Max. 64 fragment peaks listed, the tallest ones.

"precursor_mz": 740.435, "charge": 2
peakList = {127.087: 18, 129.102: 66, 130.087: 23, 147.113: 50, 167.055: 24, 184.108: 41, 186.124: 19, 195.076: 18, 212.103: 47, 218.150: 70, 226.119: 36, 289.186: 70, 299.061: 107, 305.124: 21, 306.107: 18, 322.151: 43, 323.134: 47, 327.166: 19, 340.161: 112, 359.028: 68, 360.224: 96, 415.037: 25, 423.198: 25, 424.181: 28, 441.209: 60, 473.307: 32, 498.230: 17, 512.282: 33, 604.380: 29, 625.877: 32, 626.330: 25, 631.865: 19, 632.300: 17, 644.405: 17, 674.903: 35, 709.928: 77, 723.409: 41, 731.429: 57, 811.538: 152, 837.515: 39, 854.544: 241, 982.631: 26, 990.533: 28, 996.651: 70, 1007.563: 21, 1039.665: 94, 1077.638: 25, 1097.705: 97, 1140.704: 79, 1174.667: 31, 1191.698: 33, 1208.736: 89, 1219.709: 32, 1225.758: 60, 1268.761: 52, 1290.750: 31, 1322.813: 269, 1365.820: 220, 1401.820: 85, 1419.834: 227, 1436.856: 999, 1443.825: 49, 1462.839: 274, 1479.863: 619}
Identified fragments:
- y1, 147.113
- y2, 218.150
- y3, 289.186
- b10, 1077.638
- b12(2+), 631.865
- y1-H2O, 129.102
- y1-NH3, 130.087
- b11-NH3, 1174.667
- precursor-H2O(2+), 731.429
- precursor, 1479.863
Proposed peptides:
#1 LDLLRQGAPINAAK, 0.90
Modified residues: none
Theoretical neutral mass: 1478.8569 Da
Bonds covered: 4 of 13
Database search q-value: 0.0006
Protein: Winged helix-turn-helix transcriptional regulator (GNQ48_22445, A0A844NQ00)
Species: Pseudomonas aeruginosa
Observed mass: 1478.855 Da
Order not fixed by the main ion series: L1-I10

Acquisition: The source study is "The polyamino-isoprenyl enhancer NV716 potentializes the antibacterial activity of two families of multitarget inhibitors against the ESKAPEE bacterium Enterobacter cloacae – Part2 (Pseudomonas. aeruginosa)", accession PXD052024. The specimen is from Pseudomonas aeruginosa BWHPSA046. The sample: strain: PAO1; material: total cell lysate; extract: streptavidin enrichment of desthiobiotin-clicked proteins. Digestion: trypsin. Spectra were acquired on Q Exactive Plus. Peaks come from MaxQuant's processed lists, in which most multiply charged fragments are given as 1+.